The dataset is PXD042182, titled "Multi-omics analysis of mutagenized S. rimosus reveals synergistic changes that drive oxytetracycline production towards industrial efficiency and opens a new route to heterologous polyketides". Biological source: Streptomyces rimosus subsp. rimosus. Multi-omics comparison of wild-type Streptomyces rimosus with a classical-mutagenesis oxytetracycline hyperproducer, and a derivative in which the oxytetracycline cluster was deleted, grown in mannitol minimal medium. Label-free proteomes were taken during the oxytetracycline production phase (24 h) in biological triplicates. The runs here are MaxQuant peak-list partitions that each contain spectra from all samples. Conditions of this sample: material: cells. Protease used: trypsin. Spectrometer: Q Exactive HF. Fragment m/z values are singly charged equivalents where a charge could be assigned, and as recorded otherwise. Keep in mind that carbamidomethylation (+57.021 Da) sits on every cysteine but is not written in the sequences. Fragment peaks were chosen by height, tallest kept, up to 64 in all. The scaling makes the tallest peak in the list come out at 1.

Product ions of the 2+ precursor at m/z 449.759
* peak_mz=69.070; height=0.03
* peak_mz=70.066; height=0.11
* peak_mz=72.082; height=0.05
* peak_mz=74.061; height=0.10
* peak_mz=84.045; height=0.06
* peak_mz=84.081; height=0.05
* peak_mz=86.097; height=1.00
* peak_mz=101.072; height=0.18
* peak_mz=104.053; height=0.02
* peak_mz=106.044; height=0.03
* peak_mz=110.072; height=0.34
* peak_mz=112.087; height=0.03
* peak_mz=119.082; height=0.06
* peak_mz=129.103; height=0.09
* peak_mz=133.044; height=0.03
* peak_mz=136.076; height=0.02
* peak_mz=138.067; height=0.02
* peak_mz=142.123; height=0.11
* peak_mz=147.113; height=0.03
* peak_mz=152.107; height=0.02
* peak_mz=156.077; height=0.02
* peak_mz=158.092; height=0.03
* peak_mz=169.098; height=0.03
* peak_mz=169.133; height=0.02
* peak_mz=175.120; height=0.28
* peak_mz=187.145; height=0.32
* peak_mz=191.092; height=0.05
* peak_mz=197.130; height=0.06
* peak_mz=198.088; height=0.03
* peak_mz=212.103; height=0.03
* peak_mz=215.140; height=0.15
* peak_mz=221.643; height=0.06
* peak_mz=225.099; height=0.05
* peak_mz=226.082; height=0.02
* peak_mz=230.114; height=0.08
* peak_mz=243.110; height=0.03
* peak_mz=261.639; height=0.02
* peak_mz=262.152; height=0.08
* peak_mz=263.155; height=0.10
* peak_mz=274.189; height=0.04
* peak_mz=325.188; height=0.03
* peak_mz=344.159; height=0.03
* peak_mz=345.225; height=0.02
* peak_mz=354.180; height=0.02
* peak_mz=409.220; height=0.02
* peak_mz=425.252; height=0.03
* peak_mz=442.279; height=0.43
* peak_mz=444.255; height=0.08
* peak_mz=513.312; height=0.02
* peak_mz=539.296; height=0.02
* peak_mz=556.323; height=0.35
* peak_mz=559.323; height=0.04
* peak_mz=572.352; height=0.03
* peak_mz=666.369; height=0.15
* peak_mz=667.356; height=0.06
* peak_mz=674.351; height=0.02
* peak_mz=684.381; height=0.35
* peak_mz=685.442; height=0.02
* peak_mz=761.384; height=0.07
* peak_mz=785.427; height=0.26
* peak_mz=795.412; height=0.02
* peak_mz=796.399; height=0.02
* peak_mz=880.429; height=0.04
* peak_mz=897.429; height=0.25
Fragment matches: y1 at 175.12, y2 at 274.19, y3 at 345.23, y4 at 442.28, y4^2 at 221.64, y5 at 556.32, y6 at 684.38, y7 at 785.43, b2 at 215.14, y1-NH3 at 158.09, y4-NH3 at 425.25, y5-NH3 at 539.30, y6-NH3 at 667.36, b2-H2O at 197.13, b3-H2O at 325.19, a2 at 187.15, int(PA) at 169.10, int(NP) at 212.10, int(TQ) at 230.11, int(QN) at 243.11, int(TQN) at 344.16, P immonium at 70.07, V immonium at 72.08, T immonium at 74.06, Q-NH3 immonium at 84.05, L/I immonium at 86.10, Q immonium at 101.07, R-NH3 immonium at 112.09
Best candidate: ITQNPAVR
Est. probability: 0.99
Close rivals: none found
PTMs: none; Elemental formula: C38H67N13O12; Calculated monoisotopic mass: 897.5032 Da; Cleavages seen: 7 of 7; Protein match: YtxH domain-containing protein (SRIMR7_27935, A0ABY3Z762); Position in protein: 36-43; Protein's organism: Streptomyces rimosus; Precursor neutral mass: 897.503 Da; Order taken from the database: none